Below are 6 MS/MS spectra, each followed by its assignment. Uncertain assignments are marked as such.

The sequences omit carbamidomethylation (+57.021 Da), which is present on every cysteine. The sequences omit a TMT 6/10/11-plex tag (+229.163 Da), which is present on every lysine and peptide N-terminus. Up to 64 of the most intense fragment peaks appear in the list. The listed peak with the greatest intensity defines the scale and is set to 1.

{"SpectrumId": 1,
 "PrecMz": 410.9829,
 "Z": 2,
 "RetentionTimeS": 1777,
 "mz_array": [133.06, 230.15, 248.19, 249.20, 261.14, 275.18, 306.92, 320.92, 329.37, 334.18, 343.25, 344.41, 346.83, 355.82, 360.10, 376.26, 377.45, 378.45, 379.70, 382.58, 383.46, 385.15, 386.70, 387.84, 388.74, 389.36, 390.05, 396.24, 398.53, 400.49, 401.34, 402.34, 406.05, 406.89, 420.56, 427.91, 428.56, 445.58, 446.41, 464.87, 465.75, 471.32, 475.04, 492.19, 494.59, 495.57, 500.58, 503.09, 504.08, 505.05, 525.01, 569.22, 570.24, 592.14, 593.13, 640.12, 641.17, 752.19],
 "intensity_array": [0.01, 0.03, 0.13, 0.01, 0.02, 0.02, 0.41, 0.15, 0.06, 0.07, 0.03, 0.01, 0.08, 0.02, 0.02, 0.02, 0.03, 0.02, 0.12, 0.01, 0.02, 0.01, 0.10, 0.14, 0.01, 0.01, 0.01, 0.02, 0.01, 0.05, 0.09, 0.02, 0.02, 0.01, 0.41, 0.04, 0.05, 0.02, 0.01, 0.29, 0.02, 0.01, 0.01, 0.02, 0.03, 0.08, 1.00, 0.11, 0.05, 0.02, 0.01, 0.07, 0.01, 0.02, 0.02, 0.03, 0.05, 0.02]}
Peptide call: unidentified
Observed mass: 819.951 Da

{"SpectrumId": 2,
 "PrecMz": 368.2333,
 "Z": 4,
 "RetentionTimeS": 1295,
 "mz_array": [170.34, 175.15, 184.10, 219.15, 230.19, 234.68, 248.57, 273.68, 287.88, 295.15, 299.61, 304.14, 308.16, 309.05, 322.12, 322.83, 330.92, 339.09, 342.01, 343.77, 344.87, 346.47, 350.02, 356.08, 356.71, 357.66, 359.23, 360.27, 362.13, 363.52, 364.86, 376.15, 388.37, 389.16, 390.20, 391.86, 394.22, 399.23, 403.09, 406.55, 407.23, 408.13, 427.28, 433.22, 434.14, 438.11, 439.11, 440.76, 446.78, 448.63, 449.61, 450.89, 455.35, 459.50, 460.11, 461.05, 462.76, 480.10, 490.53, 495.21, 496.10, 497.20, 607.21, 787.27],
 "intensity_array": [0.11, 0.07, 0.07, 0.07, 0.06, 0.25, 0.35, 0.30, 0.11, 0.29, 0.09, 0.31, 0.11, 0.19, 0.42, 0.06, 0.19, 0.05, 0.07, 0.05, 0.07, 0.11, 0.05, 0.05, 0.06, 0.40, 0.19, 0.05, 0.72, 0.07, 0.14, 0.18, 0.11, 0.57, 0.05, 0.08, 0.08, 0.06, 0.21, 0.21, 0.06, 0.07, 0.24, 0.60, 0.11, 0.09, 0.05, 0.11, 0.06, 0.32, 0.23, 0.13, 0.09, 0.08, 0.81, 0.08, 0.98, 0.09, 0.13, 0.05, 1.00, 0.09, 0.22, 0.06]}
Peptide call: HLHAVHIGK (95%)
Intensity explained: 33%; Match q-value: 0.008; Observed mass: 1468.904 Da
Ions assigned: 184.10 [b1(2+)], 273.68 [y3(2+)], 309.05 [b6(3+) or b3(2+)], 344.87 [b4(2+)], 359.23 [y1-NH3], 360.27 [y1-NH3 iso1], 376.15 [y1], 391.86 [y5(2+)], 394.22 [b5(2+)], 427.28 [y6(2+)], 433.22 [y2], 434.14 [y2 iso1], 462.76 [b6(2+)], 496.10 [y7(2+)]

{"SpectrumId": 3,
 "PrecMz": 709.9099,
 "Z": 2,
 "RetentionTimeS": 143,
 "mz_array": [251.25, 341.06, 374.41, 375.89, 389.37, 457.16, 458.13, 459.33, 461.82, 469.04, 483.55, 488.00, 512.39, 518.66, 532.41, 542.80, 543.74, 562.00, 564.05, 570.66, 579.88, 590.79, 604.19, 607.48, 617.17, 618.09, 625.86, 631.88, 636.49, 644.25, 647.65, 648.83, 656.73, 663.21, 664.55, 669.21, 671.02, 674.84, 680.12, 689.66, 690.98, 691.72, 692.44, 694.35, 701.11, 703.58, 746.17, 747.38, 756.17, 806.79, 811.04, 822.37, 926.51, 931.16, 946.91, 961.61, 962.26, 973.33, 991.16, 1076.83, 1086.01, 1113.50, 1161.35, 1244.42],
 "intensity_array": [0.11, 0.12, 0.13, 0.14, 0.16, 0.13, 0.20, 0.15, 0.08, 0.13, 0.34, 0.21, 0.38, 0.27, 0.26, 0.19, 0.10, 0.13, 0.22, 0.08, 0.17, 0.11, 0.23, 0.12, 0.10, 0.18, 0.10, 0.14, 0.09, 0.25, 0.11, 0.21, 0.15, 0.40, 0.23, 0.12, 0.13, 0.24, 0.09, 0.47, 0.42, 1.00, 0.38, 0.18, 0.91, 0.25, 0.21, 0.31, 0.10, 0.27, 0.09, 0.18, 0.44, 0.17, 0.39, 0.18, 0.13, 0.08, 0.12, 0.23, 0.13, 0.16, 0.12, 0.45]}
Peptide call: unknown
Observed mass: 1417.805 Da

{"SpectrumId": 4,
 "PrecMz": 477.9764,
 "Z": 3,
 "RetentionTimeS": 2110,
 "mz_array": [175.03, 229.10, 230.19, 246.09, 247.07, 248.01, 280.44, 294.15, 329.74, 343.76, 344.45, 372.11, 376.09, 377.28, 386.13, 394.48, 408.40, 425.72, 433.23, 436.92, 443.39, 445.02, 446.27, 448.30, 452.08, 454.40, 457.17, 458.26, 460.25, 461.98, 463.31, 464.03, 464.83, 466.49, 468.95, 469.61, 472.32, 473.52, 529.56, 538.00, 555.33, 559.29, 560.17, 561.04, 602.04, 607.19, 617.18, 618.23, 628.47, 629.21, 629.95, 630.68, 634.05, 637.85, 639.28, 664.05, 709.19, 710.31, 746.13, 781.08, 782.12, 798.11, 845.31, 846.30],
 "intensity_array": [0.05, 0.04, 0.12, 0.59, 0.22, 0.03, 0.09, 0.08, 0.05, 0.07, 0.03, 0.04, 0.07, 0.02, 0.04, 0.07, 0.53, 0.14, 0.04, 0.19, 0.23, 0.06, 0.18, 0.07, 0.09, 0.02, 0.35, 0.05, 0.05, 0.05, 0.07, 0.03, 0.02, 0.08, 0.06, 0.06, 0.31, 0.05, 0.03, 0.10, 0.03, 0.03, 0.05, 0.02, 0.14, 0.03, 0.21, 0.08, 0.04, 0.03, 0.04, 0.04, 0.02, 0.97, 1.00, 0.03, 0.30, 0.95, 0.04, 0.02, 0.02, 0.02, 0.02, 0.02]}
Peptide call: KVEGPSK (85%)
Intensity explained: 18%; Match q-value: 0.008; Observed mass: 1430.907 Da
Ions assigned: 280.44 [y3(2+)], 376.09 [y1], 377.28 [y1 iso1], 408.40 [b3(2+)], 436.92 [b4(2+)], 446.27 [y2-NH3], 463.31 [y2], 559.29 [a1], 560.17 [y3], 617.18 [y4], 618.23 [y4 iso1], 845.31 [y6]

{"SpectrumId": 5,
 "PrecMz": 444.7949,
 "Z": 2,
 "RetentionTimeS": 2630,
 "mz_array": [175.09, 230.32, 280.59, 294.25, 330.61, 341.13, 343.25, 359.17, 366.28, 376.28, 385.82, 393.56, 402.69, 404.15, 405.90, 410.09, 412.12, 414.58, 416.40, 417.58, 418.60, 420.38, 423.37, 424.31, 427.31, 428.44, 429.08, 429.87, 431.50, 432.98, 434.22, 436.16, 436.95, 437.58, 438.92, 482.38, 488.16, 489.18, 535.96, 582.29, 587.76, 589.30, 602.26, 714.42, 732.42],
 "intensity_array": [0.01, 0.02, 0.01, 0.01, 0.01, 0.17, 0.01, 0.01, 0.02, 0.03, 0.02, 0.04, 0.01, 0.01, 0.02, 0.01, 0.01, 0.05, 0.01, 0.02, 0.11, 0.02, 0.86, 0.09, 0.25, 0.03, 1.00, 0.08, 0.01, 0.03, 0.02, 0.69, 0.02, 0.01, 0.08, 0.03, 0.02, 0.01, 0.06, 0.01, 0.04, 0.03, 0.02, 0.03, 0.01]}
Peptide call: no peptide assigned
Observed mass: 887.575 Da

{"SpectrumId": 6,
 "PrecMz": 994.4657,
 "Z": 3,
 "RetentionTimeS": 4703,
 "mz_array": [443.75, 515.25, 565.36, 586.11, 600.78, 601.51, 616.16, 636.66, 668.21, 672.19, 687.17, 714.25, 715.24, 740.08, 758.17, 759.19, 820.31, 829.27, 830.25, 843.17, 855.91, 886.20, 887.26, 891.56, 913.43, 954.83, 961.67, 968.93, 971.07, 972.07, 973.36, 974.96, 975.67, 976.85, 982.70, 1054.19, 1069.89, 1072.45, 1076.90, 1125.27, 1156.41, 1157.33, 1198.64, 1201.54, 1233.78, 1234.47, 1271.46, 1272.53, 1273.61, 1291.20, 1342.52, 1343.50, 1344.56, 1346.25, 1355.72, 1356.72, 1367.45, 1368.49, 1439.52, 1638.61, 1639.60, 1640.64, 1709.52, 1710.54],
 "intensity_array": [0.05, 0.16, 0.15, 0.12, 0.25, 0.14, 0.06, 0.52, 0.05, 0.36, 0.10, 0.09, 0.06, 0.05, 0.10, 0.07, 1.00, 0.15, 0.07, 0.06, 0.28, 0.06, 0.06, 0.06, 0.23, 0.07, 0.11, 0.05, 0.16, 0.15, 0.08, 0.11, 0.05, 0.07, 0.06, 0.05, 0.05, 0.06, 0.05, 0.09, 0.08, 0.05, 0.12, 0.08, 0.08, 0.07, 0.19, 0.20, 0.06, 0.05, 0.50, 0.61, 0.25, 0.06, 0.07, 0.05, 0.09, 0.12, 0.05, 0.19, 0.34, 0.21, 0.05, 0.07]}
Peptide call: no reliable match
Observed mass: 2980.375 Da

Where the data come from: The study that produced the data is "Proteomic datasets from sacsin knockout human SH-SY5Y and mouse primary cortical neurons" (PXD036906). The sample originates from Mus musculus. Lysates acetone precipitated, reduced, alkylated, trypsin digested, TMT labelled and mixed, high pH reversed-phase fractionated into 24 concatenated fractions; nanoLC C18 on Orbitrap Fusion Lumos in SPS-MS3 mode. Enzymatic digestion was performed using trypsin. Tandem mass spectra were obtained by CID. Low-resolution MS/MS; allow 0.5 m/z on fragment masses.